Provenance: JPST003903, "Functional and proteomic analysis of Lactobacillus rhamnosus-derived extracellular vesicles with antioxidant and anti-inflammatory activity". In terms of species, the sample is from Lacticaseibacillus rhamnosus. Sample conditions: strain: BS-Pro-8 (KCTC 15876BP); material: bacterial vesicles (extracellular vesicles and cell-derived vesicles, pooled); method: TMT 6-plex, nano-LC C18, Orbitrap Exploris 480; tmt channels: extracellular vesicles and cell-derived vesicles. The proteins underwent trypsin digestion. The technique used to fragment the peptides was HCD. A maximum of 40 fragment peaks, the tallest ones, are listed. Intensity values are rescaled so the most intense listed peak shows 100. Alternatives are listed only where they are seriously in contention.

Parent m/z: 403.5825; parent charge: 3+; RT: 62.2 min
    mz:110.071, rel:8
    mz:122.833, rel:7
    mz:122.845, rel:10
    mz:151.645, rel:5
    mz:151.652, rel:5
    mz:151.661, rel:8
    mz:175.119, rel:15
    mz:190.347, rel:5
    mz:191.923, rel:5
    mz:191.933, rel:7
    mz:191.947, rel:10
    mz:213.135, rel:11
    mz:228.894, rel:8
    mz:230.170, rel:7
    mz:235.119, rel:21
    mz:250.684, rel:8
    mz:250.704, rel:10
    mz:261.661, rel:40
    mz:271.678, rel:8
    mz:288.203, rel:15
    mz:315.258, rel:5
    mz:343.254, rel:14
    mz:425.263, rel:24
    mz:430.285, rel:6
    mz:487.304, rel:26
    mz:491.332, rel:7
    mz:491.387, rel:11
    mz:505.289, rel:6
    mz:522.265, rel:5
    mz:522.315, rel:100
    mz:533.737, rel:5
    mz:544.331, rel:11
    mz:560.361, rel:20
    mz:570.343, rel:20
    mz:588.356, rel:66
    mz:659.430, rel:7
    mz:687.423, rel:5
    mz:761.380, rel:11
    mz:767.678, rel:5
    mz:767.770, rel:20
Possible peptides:
1. [+229.1629]-ISGTVPHLR (0.99)
Modifications: a TMT 6/10/11-plex tag on the N-terminus | Chemical formula: C51[13C]4H94N15[15N]O14 | Theoretical neutral mass: 1207.7240 Da | Error: +1.4 ppm | Matched intensity: 71% | Order not fixed by the main ion series: none
Ions assigned:
mz,ion
110.071,imm. H
175.119,y1
213.135,y3²⁺
230.170,intact tag
235.119,internal PH
261.661,y4²⁺
288.203,y2
315.258,a1
343.254,b1
425.263,y3
430.285,b2
487.304,b3
505.289,y4-NH3
522.315,y4
560.361,a4
570.343,b4-H2O
588.356,b4
659.430,a5
687.423,b5